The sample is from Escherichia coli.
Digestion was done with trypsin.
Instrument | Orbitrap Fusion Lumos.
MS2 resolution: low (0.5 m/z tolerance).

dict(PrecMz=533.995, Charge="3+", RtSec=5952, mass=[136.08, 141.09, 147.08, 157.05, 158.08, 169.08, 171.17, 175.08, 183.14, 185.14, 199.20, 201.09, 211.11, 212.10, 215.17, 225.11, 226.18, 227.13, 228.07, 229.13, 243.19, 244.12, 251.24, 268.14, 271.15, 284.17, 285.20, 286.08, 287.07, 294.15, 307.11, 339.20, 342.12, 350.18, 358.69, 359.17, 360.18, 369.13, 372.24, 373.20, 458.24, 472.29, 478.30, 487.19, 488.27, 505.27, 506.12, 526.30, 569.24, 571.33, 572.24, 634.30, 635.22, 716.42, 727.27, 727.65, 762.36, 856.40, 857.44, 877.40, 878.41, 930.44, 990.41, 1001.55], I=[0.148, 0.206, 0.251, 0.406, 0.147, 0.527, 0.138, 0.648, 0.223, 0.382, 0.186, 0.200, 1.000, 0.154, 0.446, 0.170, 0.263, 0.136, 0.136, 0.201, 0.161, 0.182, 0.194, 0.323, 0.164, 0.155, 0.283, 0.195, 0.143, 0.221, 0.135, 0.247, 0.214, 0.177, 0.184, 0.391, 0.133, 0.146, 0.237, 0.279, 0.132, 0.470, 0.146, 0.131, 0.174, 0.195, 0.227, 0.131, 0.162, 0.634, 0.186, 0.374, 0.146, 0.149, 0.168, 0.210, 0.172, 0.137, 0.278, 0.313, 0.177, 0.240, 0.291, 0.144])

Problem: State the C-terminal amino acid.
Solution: Arginine (R)

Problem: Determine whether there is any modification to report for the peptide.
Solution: No modifications to list.

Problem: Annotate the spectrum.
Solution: y_1 175.08, y_3 359.17, y_4 472.29, y_5 571.33, b_2 285.20, b_4 526.30, b_8 930.44, y_1-H2O 157.05, y_2-NH3 271.15, y_3-NH3 342.12, b_2-NH3 268.14, a_6 716.42, y_8 or b_7-NH3 856.40, y_3 M+1 360.18, y_5 M+1 572.24

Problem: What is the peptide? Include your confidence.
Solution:
- KRLQAFEGVVIAIR (prob. 99%)

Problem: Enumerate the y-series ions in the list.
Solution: y1, y3, y4 and y5.

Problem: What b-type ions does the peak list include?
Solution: b2, b4 and b8.

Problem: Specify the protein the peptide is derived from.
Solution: Large ribosomal subunit protein bL19 (rplS, P0A7K8), residues 38 to 51.